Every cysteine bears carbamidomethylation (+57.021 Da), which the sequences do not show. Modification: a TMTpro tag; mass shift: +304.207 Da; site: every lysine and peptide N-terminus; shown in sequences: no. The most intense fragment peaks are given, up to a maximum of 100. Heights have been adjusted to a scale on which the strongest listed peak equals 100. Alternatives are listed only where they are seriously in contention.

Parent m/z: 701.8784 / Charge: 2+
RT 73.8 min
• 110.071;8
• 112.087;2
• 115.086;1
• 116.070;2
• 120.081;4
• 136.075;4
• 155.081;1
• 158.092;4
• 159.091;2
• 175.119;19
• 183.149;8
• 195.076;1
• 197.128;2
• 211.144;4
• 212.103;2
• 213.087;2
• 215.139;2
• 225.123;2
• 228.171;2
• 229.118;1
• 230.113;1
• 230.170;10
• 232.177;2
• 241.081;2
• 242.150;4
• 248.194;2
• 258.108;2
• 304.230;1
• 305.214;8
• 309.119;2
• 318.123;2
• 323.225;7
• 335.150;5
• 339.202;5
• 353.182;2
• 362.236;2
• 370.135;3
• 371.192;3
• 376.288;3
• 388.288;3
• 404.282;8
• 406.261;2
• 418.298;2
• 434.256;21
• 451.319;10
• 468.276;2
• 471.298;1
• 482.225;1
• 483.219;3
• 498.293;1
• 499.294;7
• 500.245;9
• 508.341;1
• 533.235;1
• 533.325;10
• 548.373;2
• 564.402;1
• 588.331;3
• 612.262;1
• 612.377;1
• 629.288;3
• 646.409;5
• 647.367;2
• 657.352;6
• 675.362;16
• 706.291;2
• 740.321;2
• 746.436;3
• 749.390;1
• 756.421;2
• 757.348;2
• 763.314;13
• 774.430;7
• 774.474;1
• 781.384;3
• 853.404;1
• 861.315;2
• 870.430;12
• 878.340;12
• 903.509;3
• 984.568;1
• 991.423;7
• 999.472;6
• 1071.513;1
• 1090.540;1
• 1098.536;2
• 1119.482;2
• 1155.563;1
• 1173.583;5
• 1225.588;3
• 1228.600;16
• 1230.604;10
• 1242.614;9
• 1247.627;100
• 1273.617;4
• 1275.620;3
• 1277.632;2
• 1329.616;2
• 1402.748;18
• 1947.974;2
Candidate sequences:
* VELQELN(-nh3)DR (confidence 0.75)
Neutral mass: 1401.742 Da
Fragment matches:
112.087	imm(R-NH3)
158.092	y1-NH3
175.119	y1
305.214	whole tag
370.135	y3-NH3
376.288	a1
404.282	b1
483.219	y4-NH3
500.245	y4
533.325	b2
612.262	y5-NH3
629.288	y5
646.409	b3
740.321	y6-NH3
757.348	y6
774.474	b4
853.404	y7-NH3
870.430	y7
903.509	b5
999.472	y8
1402.748	precursor

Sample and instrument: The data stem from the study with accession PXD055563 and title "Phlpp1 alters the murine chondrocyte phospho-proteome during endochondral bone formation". In terms of species, the sample is from Mus musculus. Sample conditions: material: chondrocytes; extract: total protein (unenriched); fraction: 05. Digestion was done with trypsin. The mass spectrometer used for acquisition was Orbitrap Fusion Lumos.